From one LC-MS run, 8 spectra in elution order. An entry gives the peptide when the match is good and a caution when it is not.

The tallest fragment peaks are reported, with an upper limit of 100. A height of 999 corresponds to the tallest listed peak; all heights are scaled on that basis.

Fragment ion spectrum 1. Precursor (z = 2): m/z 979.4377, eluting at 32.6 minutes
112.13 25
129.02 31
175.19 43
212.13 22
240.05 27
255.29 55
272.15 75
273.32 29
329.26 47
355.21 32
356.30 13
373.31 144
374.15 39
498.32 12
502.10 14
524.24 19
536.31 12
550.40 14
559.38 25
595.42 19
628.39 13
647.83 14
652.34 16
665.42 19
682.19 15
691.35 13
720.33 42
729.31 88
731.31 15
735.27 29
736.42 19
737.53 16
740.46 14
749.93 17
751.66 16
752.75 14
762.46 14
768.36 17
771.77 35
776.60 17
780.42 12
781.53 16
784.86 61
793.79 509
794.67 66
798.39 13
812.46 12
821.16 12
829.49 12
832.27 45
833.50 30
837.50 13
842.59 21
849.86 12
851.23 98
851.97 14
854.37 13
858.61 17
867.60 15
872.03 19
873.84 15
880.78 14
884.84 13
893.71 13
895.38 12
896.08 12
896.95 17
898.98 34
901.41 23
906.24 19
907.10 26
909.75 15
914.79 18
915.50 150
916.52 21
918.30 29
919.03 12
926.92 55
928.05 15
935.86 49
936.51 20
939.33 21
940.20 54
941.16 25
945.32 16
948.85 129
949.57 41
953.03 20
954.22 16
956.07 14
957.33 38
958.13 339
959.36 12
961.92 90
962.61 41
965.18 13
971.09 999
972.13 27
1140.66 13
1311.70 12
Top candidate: EKDEQQSSATTATGETPR + a sodium ion in place of a proton (+21.982 Da) (site open)
ID confidence: highly likely, 90%
Competing matches: none in contention
Assignments:
175.19  y1
240.05  b2-H2O
255.29  y2-NH3
272.15  y2
373.31  y3 or b3
559.38  y5
793.79  y15++ or b15++
851.23  y16++

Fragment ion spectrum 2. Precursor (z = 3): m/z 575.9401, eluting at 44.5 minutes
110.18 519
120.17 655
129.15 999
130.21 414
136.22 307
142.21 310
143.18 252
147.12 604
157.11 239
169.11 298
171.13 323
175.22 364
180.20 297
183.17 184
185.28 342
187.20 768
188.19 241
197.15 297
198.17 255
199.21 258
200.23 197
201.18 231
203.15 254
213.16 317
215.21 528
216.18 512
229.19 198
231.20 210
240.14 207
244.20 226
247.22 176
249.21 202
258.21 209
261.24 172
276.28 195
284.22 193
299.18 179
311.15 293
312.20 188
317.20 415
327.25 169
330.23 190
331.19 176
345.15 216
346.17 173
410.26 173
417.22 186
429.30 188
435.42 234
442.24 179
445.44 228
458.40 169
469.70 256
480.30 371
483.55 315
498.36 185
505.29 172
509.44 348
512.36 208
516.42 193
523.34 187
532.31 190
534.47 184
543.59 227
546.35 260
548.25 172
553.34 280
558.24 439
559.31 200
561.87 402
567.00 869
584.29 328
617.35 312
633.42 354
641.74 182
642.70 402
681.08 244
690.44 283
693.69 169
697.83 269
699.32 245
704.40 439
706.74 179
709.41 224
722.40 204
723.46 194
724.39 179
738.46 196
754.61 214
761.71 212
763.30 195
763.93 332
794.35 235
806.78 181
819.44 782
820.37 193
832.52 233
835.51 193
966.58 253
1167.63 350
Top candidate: ITNTEGGSFN[Deamidated]SHYGIK
ID confidence: almost certain, 99%
Competing matches: none in contention
Assignments:
110.18  H immonium
120.17  F immonium
129.15  y1-H2O
136.22  Y immonium
147.12  y1
187.20  a2
197.15  b2-H2O
215.21  b2
311.15  b3-H2O
317.20  y3
410.26  y7++
480.30  y4
483.55  y8++
584.29  y11++
617.35  y5
699.32  y13++
704.40  y6
819.44  y7
820.37  y7 13C
966.58  y8
1167.63  y11

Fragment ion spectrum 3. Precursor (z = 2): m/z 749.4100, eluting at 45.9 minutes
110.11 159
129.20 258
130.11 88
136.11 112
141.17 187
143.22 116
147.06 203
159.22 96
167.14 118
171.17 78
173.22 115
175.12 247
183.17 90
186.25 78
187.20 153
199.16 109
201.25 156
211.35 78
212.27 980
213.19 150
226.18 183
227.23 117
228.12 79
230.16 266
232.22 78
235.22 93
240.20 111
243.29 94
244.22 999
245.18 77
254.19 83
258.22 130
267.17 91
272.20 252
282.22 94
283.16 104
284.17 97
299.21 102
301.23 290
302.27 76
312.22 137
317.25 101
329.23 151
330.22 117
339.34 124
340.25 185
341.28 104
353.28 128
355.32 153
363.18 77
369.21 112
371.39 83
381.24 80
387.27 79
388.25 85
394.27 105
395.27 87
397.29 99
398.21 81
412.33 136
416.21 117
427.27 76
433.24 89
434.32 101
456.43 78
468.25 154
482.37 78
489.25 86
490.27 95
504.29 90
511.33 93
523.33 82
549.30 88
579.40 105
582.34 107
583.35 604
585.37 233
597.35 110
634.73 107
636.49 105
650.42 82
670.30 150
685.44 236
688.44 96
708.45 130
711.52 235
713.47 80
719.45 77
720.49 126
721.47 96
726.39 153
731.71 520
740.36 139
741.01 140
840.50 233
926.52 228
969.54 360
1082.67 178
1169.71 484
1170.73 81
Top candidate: GTAVSLEEKPLQ[Deamidated]PK
ID confidence: highly likely, 95%
Competing matches: none in contention
Assignments:
141.17  b2-H2O
147.06  y1
159.22  b2
212.27  b3-H2O
226.18  y2-H2O
230.16  b3
244.22  y2
301.23  a4
329.23  b4
388.25  a5
416.21  b5
511.33  b6-H2O
583.35  y5
585.37  y10++
711.52  y6
740.36  p-H2O++
840.50  y7
969.54  y8
1082.67  y9
1169.71  y10
1170.73  y10 13C

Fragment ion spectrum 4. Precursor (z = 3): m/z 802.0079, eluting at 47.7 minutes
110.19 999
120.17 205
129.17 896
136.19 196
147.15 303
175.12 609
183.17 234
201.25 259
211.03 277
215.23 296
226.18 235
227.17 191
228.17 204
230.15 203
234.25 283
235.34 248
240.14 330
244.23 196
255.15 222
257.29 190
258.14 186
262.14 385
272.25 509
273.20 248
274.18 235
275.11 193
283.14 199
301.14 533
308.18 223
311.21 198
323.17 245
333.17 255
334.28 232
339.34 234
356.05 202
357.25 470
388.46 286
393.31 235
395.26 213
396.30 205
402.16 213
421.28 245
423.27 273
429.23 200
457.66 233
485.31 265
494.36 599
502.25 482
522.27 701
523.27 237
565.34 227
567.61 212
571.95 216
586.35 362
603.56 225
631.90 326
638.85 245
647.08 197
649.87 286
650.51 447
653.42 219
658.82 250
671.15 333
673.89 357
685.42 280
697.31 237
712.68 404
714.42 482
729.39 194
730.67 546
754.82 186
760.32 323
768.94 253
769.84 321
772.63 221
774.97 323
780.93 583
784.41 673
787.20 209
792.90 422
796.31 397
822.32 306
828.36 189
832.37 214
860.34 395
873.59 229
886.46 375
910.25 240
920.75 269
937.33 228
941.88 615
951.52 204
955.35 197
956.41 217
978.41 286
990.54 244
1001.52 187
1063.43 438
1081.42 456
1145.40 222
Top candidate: VDGLHYFSDD[Dehydrated]KGSDGDQTYM[Oxidation]R
ID confidence: less likely, 35%
Competing matches: VDGLHYFSD[Dehydrated]DKGSDGDQTYM[Oxidation]R (less likely, 35%); VDGLHYFS[Dehydrated]DDKGSDGDQTYM[Oxidation]R (less likely, 20%)
Too few site-determining ions to place the modification firmly.
Assignments under the best match:
110.19  H immonium
120.17  F immonium
136.19  Y immonium
175.12  y1
215.23  b2
244.23  a3
272.25  b3
485.31  y3
522.27  b5
523.27  b5 13C
586.35  y4
658.82  b12++
685.42  b6
714.42  y5
730.67  y19+++
760.32  b14++
787.20  y14++
796.31  p-H2O+++
860.34  y15++
886.46  y7
910.25  b17++
941.88  y16++
951.52  b18-H2O++
1001.52  y8

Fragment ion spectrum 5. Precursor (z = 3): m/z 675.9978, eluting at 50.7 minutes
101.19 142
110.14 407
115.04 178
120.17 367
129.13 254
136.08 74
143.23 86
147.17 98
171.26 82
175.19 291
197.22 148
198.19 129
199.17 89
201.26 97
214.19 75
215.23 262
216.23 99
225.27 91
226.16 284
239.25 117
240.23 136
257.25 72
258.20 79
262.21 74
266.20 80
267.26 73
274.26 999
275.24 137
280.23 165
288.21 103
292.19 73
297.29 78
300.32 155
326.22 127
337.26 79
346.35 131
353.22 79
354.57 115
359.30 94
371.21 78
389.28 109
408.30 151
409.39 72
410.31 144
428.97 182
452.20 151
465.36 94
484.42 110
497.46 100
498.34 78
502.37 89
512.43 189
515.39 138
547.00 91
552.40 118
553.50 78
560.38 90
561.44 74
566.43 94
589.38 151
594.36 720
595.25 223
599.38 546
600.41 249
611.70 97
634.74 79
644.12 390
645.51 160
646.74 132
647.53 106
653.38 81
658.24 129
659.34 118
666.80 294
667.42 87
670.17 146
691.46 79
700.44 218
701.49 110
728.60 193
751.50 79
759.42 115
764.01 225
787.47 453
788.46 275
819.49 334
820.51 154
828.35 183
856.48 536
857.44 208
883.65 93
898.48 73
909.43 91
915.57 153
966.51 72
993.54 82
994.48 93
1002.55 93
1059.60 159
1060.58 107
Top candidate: AAHQGEPQFGSQSTPLDVR with an M+1 precursor
ID confidence: almost certain, 99%
Competing matches: none in contention
Assignments:
110.14  H immonium
120.17  F immonium
143.23  b2
175.19  y1
257.25  y2-NH3
262.21  b3-H2O
274.26  y2
280.23  b3
346.35  b7++
371.21  y3-H2O
389.28  y3
408.30  b4
410.31  b8++
465.36  b5
502.37  y4
512.43  b10++
594.36  b6
595.25  b6 13C
599.38  y5
600.41  y5 13C
691.46  b7
700.44  y6
701.49  y6 13C
787.47  y7
788.46  y7 13C
898.48  y8-NH3
915.57  y8
966.51  b9
1002.55  y9
1059.60  y10
1060.58  y10 13C

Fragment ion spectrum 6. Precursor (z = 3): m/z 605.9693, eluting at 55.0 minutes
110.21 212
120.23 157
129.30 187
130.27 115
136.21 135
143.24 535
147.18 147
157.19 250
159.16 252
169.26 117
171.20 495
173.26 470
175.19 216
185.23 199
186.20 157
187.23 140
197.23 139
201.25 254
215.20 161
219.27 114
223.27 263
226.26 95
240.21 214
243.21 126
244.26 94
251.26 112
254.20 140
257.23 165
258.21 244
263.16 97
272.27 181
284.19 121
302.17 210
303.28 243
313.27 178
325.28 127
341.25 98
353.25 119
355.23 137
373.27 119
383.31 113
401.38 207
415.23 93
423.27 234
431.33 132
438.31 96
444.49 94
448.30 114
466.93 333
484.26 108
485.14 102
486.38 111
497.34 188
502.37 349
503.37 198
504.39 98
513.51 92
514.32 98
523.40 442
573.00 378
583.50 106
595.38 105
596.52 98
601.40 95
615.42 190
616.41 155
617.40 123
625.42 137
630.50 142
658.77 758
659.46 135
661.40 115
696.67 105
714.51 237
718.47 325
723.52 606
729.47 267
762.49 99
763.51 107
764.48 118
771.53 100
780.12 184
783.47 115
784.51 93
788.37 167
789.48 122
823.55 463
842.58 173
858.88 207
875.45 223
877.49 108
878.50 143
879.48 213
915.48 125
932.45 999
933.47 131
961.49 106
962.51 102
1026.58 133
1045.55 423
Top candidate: VASIEGDVLGSYQH[Carbamidomethyl]GAR
ID confidence: less likely, 35%
Competing matches: VASLEGDVLGSYQH[Carbamidomethyl]GAR (less likely, 35%)
The I/L forms fit the peaks equally well.
Assignments under the best match:
136.21  Y immonium
143.24  a2
157.19  y1-H2O
171.20  b2
175.19  y1
240.21  b3-H2O
258.21  b3
303.28  y3
353.25  b4-H2O
466.93  y8++
497.34  y4
523.40  y9++
573.00  y10++
625.42  y5
630.50  y11++
658.77  y12++
723.52  y13++
780.12  y14++
788.37  y6
823.55  y15++
858.88  y16++
875.45  y7
932.45  y8
933.47  y8 13C
1045.55  y9

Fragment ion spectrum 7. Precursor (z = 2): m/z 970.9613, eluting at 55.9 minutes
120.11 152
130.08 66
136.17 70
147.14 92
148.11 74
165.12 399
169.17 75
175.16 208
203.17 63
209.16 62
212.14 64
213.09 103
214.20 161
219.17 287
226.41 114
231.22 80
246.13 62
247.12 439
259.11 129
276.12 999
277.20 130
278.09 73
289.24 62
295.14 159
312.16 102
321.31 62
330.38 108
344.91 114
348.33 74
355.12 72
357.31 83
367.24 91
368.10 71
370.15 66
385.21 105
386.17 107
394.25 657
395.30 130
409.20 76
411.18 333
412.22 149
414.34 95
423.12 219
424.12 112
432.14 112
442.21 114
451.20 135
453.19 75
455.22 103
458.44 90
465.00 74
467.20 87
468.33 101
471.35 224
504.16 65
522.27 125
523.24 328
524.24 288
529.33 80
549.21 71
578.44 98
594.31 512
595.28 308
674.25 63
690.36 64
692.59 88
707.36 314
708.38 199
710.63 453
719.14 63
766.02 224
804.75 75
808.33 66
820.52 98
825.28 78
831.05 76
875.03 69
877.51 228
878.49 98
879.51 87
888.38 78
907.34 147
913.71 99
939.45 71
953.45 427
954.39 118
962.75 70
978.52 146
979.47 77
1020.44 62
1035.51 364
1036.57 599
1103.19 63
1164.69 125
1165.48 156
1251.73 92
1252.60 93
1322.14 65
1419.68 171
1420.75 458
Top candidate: VFM[Oxidation]QPASEGTGIIAGGAM[Dioxidation]R
ID confidence: highly likely, 85%
Competing matches: none in contention
Assignments:
120.11  F immonium
175.16  y1
219.17  a2
247.12  b2
394.25  b3
395.30  b3 13C
409.20  y3
504.16  b4-H2O
522.27  b4
523.24  y5
594.31  y6
707.36  y7
710.63  y15++
820.52  y8
877.51  y9
878.49  y9 13C
888.38  b8-H2O
978.52  y10
979.47  y10 13C
1035.51  y11
1164.69  y12
1251.73  y13
1419.68  y15

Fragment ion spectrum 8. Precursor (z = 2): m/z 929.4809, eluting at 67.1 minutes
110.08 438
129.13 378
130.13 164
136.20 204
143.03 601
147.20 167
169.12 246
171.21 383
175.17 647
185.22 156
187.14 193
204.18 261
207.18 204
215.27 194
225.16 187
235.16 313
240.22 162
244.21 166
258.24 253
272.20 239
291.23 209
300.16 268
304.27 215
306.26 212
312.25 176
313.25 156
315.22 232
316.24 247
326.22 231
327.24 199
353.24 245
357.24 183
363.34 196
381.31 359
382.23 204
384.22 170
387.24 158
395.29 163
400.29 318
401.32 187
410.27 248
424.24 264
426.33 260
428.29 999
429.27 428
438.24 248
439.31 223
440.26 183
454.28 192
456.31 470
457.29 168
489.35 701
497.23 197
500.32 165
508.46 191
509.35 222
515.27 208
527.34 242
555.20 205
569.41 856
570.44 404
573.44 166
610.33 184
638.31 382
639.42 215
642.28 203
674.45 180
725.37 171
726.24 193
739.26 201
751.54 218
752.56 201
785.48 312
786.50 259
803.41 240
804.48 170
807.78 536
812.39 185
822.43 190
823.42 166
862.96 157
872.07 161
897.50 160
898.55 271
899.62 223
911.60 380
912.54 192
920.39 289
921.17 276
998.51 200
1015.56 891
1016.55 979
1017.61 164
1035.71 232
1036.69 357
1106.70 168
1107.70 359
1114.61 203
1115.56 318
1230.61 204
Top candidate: DQHGAEIAHLTDIPALR with an M+1 precursor
ID confidence: almost certain, 99%
Competing matches: none in contention
Assignments:
110.08  H immonium
175.17  y1
244.21  b2
353.24  a3
381.31  b3
410.27  a4
438.24  b4
456.31  y4
457.29  y4 13C
509.35  b5 or y9-H2O++
569.41  y5
570.44  y5 13C
610.33  a6
638.31  b6
785.48  y7
807.78  y15++
822.43  b8
898.55  y8
1035.71  y9
1106.70  y10

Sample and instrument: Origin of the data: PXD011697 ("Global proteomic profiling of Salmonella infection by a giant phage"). Recorded for this sample: organism: Salmonella enterica serovar Typhimurium; material: cells; medium: M9CA medium with glucose. Proteolysis: trypsin. The peptides were measured on Orbitrap Fusion Lumos. Fragment tolerance: 0.5 m/z.